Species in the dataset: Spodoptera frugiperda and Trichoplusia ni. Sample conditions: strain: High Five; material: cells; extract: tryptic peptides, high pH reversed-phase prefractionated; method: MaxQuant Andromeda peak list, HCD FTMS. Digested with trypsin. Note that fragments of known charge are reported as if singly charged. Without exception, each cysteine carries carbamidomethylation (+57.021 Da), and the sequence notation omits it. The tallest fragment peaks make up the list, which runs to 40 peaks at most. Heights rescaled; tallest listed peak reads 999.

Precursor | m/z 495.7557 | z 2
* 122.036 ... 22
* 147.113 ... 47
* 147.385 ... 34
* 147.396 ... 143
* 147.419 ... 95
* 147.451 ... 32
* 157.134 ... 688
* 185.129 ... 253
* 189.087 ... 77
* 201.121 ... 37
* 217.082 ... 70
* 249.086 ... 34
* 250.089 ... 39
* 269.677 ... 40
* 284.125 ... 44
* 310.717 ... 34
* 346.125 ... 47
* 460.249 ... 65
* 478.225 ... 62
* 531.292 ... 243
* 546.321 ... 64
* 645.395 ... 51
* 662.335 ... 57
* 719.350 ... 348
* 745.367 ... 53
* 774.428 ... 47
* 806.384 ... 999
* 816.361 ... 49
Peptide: ALSGMANQAK
Chance of being right: 99%
Modified residues: none
Precursor error: +0.4 ppm
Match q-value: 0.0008
Observed mass: 989.497 Da
Residues the ladder does not order: A1-L2, N7-A9
Interpreted peaks:
m/z 806.384: y8
m/z 157.134: a2
m/z 719.350: y7
m/z 185.129: b2
m/z 531.292: y5
m/z 460.249: y4
m/z 662.335: y6
m/z 147.113: y1
m/z 201.121: y2-NH3